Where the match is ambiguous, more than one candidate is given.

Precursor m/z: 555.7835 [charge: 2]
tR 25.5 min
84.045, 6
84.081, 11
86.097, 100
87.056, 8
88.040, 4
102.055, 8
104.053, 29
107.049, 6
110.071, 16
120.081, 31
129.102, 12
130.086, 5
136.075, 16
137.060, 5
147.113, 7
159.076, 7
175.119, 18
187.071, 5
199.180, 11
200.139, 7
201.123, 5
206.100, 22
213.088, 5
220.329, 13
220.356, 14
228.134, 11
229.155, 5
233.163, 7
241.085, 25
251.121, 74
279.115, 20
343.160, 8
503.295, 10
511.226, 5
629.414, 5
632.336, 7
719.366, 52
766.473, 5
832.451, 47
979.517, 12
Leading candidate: MFISENTLR, probability 99%
Bonds covered: 6 of 8 | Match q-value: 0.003 | Protein: VPS13 domain-containing protein, putative (PF3D7_1346400, C0H5H6) | Precursor neutral mass: 1109.552 Da
Fragment ions:
84.045, 6 <imm(E-18)>
84.081, 11 <?>
86.097, 100 <imm(L/I)>
87.056, 8 <imm(N)>
88.040, 4 <?>
102.055, 8 <imm(E)>
104.053, 29 <imm(M)>
107.049, 6 <?>
110.071, 16 <?>
120.081, 31 <imm(F)>
129.102, 12 <?>
130.086, 5 <?>
136.075, 16 <?>
137.060, 5 <?>
147.113, 7 <?>
159.076, 7 <?>
175.119, 18 <y1>
187.071, 5 <?>
199.180, 11 <?>
200.139, 7 <?>
201.123, 5 <int(IS)>
206.100, 22 <?>
213.088, 5 <?>
220.329, 13 <?>
220.356, 14 <?>
228.134, 11 <?>
229.155, 5 <?>
233.163, 7 <?>
241.085, 25 <?>
251.121, 74 <a2>
279.115, 20 <b2>
343.160, 8 <?>
503.295, 10 <y4>
511.226, 5 <?>
629.414, 5 <?>
632.336, 7 <y5>
719.366, 52 <y6>
766.473, 5 <?>
832.451, 47 <y7>
979.517, 12 <y8>

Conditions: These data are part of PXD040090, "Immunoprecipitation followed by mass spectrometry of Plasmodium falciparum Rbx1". The sample analysed here came from Plasmodium falciparum 3D7. Interaction partners of the Plasmodium falciparum RING-box protein Rbx1 were identified by Myc-Trap immunoprecipitation from parasites episomally expressing myc-tagged PfRbx1. Wild type D10 parasites processed the same way served as the control, with three experiments each. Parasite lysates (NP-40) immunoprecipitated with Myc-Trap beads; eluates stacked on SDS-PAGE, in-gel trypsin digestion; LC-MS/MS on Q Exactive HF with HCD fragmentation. The sample: treatment: Myc-Trap immunoprecipitation; extract: anti-Myc immunoprecipitate eluate. The digest was prepared with trypsin. Fragmentation was carried out by HCD, with Q Exactive HF as the instrument.